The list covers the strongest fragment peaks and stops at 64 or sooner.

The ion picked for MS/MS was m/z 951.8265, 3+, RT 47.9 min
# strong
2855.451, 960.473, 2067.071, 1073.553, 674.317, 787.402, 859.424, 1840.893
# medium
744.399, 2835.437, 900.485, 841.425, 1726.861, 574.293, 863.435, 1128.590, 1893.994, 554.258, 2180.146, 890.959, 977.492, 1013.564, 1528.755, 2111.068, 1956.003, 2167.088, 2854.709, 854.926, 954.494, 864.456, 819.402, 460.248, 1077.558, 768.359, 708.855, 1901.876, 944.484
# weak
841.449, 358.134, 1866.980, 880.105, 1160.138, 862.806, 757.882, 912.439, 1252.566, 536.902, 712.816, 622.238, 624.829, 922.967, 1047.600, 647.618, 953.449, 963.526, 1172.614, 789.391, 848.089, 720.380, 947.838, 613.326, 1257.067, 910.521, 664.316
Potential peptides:
1. MKDDAIIILDPVNQDVITDGLNN(deam)GIR [0.95]
Modifications: deamidation on N23
Theoretical neutral mass: 2852.4590 Da
Bond coverage: 14 of 25
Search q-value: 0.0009
Protein's organism: Escherichia coli
Order not fixed by the main ion series: M1-I6, V12-D15, N23-R26
Peaks accounted for: 358.134 = NQD internal, 460.248 = y4, 554.258 = PVNQD internal, 574.293 = y5, 613.326 = b11(2+), 674.317 = b6, 744.399 = y7, 787.402 = b7, 841.425 = b15(2+), 854.926 = y16-NH3(2+), 859.424 = y8, 863.435 = y16(2+), 890.959 = b16(2+), 900.485 = b8, 912.439 = y17-NH3(2+), 960.473 = y9, 977.492 = y18(2+), 1013.564 = b9, 1073.553 = y10, 1128.590 = b10, 1172.614 = y11, 1840.893 = y17, 1893.994 = b17, 2067.071 = y19, 2167.088 = b20, 2180.146 = y20

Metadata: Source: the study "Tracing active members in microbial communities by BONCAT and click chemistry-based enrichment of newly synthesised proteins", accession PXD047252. Species in the dataset: Saccharomyces cerevisiae and Escherichia coli str. K-12 substr. W3110. Sample details: extract: newly synthesised protein eluate (amino acid-blocked streptavidin beads). Proteins were subjected to digestion with trypsin. What were the spectra measured on? Bruker Daltonics timsTOF series.